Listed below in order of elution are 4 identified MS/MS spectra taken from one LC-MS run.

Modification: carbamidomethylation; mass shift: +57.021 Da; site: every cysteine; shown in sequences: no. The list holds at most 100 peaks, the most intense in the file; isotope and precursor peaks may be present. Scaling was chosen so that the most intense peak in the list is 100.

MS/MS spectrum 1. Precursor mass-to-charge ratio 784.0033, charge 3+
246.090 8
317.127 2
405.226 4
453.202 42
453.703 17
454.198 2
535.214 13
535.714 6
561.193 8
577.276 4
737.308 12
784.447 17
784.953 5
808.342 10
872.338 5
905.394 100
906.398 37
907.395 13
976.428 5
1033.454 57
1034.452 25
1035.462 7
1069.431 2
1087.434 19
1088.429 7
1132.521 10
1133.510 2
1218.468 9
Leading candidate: MNAEDPDVGTGMVGAPACGDVMR (99%)
Chemical formula: C93H152N28O35S4 | Protein's organism: Pseudomonas putida
Peak labels:
y3+: 405.226
y5+: 577.276
y6+: 737.308
y7+: 808.342
y8+: 905.394
y8++: 453.202
y9+: 976.428
y10+: 1033.454
y11+: 1132.521
b2+: 246.090
b3+: 317.127
b5+: 561.193
b8+: 872.338
b11+: 1087.434
b12+: 1218.468
b11-H2O+: 1069.431
y8++ 13C: 453.703
y8+ 13C: 906.398
y8+ 13C2: 907.395
y10+ 13C: 1034.452
y10+ 13C2: 1035.462
b11+ 13C: 1088.429

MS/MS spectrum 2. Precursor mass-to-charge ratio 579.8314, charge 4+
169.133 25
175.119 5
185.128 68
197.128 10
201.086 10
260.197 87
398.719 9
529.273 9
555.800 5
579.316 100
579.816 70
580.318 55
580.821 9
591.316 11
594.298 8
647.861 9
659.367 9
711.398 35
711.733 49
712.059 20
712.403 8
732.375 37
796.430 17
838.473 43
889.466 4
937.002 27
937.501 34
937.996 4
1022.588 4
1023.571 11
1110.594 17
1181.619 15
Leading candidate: ALAEATRIPVIASGGIHNLGDIK (90%)
Chemical formula: C102H174N30O31 | Protein's organism: Pseudomonas putida
Peak labels:
y2+: 260.197
y6+: 659.367
y7+: 796.430
y7++: 398.719
y10+: 1023.571
y11+: 1110.594
y11++: 555.800
y12+: 1181.619
y12++: 591.316
y13++: 647.861
y21+++: 711.398
b2+: 185.128
b10+: 1022.588
int. PV-CO: 169.133
int. PV: 197.128
int. AE: 201.086
y21+++ 13C: 711.733

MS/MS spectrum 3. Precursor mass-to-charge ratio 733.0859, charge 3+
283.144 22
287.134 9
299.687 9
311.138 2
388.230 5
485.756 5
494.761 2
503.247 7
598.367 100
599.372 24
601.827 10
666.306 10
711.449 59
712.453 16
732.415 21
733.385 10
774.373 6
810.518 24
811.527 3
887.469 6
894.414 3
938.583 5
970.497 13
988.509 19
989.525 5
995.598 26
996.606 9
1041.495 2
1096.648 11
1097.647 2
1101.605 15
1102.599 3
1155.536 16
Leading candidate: KGVAMTGELTLTGQVLPIGGVR (90%)
Chemical formula: C96H169N27O29S | Protein's organism: Pseudomonas putida
Peak labels:
y4+: 388.230
y6+: 598.367
y6++: 299.687
y7+: 711.449
y8+: 810.518
y9+: 938.583
y10+: 995.598
y11+: 1096.648
b8+: 774.373
b9+: 887.469
b10+: 988.509
b10++: 494.761
b11+: 1101.605
b12++: 601.827
b10-H2O+: 970.497
b10-H2O++: 485.756
int. TGQ: 287.134
y6+ 13C: 599.372
y7+ 13C: 712.453
y8+ 13C: 811.527
y10+ 13C: 996.606
y11+ 13C: 1097.647
b11+ 13C: 1102.599

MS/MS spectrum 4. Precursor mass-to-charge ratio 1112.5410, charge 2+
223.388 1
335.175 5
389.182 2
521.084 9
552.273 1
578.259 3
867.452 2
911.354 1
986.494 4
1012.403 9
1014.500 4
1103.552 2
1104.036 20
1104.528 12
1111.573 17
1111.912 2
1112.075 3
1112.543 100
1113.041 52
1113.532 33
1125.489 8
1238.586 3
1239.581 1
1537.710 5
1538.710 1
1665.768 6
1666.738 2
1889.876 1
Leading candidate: KMEGLGAGEILLTSMDQDGMK (90%)
Chemical formula: C92H158N24O33S3 | Protein's organism: Pseudomonas putida
Peak labels:
y3+: 335.175
y5+: 578.259
y8+: 911.354
y9+: 1012.403
y10+: 1125.489
y11+: 1238.586
y14+: 1537.710
y16+: 1665.768
b3+: 389.182
b10+: 986.494
b18+: 1889.876
prec-H2O++: 1103.552
prec-NH3++: 1104.036
y11+ 13C: 1239.581
y14+ 13C: 1538.710

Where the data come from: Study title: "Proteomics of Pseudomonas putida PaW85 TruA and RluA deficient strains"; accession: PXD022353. Organism of origin: Pseudomonas putida KT2440. Proteins were cut into peptides with trypsin. Which instrument? LTQ Orbitrap XL.